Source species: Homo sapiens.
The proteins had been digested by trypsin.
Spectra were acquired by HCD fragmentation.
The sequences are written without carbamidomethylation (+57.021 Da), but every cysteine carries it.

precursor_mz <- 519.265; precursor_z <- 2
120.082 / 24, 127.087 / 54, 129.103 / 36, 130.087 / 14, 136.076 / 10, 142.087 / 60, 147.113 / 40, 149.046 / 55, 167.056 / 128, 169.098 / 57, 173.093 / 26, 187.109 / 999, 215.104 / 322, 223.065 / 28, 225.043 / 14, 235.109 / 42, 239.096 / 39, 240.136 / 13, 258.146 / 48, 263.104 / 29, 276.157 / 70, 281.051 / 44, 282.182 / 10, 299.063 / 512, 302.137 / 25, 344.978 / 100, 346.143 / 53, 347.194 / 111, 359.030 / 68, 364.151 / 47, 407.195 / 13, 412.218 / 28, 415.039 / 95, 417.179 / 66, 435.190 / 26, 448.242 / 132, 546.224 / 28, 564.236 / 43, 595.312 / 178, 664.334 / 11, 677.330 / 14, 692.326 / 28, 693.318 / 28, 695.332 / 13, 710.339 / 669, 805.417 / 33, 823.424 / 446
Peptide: DVIN[+0.9840]FTAEK, probability 99%
Formula: C46H72N10O17; Matched intensity: 70%; Bonds covered: 7 of 8; Protein match: Molybdopterin synthase catalytic subunit (MOCS2, O96007); Protein positions: 45-53; Species: Homo sapiens; Precursor neutral mass: 1036.515 Da; Stretches of unproven order: D1-V2
Identified fragments: 147.113 -> y1, 276.157 -> y2, 347.194 -> y3, 448.242 -> y4, 595.312 -> y5, 710.339 -> y6, 823.424 -> y7, 412.218 -> y7^2, 215.104 -> b2, 129.103 -> y1-18, 130.087 -> y1-17, 258.146 -> y2-18, 692.326 -> y6-18, 693.318 -> y6-17, 805.417 -> y7-18, 187.109 -> a2, 173.093 -> internal-TA, 235.109 -> internal-N[+0.9840]F-28, 263.104 -> internal-N[+0.9840]F, 302.137 -> internal-TAE, 346.143 -> internal-N[+0.9840]FT-18, 364.151 -> internal-N[+0.9840]FT, 435.190 -> internal-N[+0.9840]FTA, 120.082 -> immonium F